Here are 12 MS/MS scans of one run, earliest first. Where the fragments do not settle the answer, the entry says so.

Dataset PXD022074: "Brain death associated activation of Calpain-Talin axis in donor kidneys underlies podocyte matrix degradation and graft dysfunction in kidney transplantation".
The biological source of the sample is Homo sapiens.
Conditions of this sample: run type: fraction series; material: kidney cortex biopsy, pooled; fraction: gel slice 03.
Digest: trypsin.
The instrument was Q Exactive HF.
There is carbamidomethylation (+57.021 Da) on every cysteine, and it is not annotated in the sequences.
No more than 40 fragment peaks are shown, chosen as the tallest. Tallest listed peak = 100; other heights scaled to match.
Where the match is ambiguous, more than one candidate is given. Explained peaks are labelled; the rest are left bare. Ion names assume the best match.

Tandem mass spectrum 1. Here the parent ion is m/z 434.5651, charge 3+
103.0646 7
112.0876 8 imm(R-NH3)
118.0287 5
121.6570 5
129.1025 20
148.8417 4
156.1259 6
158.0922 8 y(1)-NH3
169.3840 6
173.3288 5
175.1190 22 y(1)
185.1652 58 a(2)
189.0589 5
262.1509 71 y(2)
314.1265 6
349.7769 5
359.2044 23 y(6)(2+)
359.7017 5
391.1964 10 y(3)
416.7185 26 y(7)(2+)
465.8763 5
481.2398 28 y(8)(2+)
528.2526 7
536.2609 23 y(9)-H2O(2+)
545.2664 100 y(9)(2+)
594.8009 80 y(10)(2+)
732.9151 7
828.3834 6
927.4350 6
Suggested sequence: IVQEDRAVESR (99%)

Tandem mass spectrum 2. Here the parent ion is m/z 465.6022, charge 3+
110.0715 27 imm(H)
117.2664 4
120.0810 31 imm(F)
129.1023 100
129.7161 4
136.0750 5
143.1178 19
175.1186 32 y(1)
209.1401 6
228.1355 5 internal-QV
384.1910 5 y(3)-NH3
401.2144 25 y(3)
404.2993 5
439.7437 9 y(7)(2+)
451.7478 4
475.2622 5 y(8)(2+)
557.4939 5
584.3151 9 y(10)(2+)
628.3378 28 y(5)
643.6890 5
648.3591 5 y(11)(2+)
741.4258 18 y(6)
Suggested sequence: VKAFAHLQVPER (99%)

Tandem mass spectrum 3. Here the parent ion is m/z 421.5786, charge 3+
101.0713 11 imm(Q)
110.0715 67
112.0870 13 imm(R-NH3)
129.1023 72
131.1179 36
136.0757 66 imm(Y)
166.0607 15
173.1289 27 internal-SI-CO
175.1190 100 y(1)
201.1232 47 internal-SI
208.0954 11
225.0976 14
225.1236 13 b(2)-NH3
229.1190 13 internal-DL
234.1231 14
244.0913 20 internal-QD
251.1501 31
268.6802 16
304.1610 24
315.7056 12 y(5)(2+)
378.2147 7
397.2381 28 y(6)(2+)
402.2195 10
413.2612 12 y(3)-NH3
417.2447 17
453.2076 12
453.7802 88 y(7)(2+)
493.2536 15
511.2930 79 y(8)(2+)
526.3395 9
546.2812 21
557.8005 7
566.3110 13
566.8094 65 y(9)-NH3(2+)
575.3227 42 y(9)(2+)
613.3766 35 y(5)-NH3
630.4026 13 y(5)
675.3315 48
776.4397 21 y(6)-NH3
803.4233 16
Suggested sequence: LQDLYSIVRR (99%)

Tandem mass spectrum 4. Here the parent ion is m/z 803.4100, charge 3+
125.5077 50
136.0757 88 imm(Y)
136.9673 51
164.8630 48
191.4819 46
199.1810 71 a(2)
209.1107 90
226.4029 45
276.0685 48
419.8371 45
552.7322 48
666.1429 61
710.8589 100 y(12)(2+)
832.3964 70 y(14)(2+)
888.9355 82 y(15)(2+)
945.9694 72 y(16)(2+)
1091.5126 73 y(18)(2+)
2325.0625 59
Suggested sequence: ILYQNLNEPTTWSLTSDRTR (90%)

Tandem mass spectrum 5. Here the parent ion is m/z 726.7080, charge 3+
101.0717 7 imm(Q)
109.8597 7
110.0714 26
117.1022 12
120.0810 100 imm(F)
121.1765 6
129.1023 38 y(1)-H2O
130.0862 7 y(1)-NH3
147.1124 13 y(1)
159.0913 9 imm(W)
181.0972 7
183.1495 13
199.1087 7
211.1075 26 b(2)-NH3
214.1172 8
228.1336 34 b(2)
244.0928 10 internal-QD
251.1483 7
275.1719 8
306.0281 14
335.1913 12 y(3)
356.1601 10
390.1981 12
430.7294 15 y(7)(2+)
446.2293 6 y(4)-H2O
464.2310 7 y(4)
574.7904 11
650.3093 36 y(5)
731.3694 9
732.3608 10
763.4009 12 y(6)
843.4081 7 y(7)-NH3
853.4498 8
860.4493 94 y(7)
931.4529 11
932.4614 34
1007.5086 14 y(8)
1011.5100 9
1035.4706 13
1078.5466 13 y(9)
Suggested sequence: VQDQTGKETLAFPLWESTK (99%)

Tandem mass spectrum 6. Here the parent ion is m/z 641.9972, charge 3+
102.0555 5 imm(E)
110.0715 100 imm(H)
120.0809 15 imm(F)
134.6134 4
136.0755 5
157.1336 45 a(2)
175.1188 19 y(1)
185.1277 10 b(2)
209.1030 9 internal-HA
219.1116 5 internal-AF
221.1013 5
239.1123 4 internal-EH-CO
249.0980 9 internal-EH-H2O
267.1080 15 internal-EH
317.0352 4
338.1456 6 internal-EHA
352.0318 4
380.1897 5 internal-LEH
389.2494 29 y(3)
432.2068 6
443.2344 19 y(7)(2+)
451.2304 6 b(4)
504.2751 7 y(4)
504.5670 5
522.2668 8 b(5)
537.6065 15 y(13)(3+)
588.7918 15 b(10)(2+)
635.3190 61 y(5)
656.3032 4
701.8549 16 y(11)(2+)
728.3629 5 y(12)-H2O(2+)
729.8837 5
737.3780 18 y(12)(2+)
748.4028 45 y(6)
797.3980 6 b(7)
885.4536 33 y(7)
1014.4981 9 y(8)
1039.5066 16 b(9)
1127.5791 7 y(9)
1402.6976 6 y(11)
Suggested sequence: ALEHAFQLEHIMDLTR (99%)

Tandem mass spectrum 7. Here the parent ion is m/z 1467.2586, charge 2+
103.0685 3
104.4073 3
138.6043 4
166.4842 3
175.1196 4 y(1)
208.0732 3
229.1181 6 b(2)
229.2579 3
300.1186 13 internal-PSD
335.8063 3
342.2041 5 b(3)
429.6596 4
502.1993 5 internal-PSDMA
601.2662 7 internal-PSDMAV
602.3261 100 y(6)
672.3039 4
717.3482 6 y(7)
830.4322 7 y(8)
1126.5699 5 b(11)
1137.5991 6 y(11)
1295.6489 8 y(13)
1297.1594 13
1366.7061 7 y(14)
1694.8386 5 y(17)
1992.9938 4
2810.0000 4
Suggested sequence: DLLPSDMAVALLEAQAGTGHIIDPATSAR (90%)

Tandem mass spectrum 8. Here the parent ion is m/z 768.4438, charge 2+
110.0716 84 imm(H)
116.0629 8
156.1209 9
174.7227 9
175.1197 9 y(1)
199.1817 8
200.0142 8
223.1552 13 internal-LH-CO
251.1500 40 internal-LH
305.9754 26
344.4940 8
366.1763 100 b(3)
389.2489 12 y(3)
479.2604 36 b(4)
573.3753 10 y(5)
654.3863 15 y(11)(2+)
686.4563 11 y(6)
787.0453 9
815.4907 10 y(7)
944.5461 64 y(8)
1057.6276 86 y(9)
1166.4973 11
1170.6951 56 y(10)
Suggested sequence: DLHLLEEIALTLR (99%)

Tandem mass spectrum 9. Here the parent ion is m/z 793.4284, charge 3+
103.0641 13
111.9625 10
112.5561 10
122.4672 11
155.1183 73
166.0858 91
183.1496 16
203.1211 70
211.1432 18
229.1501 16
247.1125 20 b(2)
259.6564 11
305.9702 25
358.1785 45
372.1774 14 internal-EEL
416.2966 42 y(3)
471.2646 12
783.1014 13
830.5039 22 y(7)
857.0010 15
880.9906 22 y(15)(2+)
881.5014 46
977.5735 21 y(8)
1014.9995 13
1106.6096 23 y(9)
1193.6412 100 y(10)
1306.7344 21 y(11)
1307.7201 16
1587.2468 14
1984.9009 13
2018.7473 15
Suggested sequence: VM[Oxidation]EELPLMLLSEFSLVDKLR (90%)

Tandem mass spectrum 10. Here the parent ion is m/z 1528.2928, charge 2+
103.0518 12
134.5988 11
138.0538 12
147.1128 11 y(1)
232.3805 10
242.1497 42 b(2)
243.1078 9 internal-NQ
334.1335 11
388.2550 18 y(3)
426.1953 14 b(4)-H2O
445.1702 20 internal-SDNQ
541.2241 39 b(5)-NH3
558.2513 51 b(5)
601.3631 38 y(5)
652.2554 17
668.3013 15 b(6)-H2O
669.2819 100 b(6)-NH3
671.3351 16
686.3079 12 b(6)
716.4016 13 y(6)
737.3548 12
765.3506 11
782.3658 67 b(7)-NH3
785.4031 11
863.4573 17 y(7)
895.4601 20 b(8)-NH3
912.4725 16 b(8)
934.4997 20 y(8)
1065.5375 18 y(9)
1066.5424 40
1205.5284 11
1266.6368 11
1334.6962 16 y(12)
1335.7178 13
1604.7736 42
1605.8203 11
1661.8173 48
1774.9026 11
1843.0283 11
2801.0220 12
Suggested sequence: QISDNQILLQELGPGDGIVMAFDNVLQK (90%)

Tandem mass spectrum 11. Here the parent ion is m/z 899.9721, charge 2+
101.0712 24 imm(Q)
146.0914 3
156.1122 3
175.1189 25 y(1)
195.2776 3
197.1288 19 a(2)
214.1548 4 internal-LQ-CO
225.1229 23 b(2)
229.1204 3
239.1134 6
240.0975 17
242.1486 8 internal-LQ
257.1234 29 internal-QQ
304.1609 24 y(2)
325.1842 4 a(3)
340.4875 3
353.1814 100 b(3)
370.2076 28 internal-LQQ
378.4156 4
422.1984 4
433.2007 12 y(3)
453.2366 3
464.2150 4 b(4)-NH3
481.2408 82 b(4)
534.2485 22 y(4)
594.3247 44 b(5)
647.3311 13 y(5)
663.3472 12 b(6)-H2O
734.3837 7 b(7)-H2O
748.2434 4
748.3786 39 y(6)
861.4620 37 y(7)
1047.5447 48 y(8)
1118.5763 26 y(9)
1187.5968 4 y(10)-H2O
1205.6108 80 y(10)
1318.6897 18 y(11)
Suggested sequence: [Gln->pyro-Glu]-QLQQLSAWLTLTEER (99%)

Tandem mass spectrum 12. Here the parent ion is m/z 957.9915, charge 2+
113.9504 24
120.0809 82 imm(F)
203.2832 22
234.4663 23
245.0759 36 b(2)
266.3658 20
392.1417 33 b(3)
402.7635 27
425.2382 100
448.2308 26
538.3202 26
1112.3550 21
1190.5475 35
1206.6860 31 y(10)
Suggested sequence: EDFMSVLSDIEYILIK (60%)